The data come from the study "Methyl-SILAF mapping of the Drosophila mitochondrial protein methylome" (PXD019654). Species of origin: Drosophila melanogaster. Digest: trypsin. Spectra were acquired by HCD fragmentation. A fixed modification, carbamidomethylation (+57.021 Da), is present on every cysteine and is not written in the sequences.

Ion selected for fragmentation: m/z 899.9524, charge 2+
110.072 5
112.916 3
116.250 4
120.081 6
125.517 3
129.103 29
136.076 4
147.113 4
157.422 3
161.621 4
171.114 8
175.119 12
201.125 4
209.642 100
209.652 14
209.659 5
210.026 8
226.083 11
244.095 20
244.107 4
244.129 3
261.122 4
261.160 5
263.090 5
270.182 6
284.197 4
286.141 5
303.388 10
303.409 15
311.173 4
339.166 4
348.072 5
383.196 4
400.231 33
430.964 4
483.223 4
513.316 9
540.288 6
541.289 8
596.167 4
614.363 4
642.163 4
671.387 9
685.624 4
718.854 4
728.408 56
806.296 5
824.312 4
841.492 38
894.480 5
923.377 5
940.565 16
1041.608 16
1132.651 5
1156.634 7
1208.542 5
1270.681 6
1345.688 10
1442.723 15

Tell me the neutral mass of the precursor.
(m/z − 1.00728) × 2 = 1797.890 Da.

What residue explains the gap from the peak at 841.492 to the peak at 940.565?
Measured gap 99.073 versus residue mass 99.068: a match to valine (V).

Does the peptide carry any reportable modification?
No reportable modification.

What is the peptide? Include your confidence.
ENLGDNDTVIGGTLPQR
Estimated confidence: confident, 99%

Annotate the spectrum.
internal-LG at 171.11, y1 at 175.12, internal-TV at 201.13, b2-H2O at 226.08, b2 at 244.10, internal-VIG at 270.18, internal-LGD at 286.14, b3-H2O at 339.17, y3 at 400.23, y4 at 513.32, y5 at 614.36, y6 at 671.39, y7 at 728.41, y8 at 841.49, y9 at 940.57, y10 at 1041.61, y11 at 1156.63, y12 at 1270.68, y14 at 1442.72

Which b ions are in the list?
b2.

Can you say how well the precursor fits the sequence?
The theoretical m/z is 899.9501, which gives an error of +2.5 ppm.

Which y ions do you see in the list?
y1, y3, y4, y5, y6, y7, y8, y9, y10, y11, y12 and y14.